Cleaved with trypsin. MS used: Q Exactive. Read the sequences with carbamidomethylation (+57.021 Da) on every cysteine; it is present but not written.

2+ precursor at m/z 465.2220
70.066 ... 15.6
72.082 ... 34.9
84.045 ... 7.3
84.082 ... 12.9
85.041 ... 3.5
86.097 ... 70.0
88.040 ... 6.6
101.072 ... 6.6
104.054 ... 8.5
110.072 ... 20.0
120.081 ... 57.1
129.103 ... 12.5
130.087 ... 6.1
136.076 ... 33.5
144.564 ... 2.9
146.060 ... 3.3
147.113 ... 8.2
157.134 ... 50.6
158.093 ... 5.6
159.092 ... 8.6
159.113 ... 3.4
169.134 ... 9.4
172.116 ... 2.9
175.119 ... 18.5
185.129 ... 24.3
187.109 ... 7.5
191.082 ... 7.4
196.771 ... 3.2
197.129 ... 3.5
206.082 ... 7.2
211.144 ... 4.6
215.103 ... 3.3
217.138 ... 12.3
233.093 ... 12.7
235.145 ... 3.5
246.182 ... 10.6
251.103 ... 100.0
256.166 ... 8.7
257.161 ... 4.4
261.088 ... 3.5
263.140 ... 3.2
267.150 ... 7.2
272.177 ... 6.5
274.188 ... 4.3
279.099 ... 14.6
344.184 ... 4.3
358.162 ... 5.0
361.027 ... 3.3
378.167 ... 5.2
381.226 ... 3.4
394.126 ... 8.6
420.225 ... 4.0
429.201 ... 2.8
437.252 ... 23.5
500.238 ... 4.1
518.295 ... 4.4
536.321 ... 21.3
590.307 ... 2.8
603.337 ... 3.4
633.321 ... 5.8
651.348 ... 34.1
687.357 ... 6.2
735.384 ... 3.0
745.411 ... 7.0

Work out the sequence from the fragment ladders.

Precursor m/z = 465.2220, charge = 2+, neutral mass = 928.429 Da.

y-ion ladder, read starting at the C-terminus, from H2O plus a proton (19.018):
y1 175.119: +156.101 = R
y2 274.188: +99.069 = V
y3 437.252: +163.064 = Y
y4 536.321: +99.069 = V
y5 651.348: +115.027 = D
Gap from the last y ion to MH+: 278.09 = a gap that may be D + Y, or M + M(+15.99) (this step gives no order)

Start at 1.007 (a proton) and follow the b series from the N-terminus:
b2 279.099: +278.092 = a gap that may be D + Y, or F + M, or M + M(+15.99) (this step gives no order)
b3 394.126: +115.027 = D

Together the steps give <278.092>DVYVR, with each open stretch written as its mass.

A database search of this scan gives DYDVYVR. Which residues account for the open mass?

- DY: calculated 278.090, observed 278.092
Total: 928.429 Da calculated, 928.429 Da from the precursor.

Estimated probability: 0.99
Explained peaks: {"y_1": 175.12, "y_2": 274.19, "y_3": 437.25, "y_4": 536.32, "y_5": 651.35, "b_2": 279.10, "b_3": 394.13, "y_1-17": 158.09, "y_2-17": 257.16, "y_3-17": 420.23, "b_2-18": 261.09, "a_1": 88.04, "a_2": 251.10, "int. YDV": 378.17, "imm(V)": 72.08, "imm(Y)": 136.08}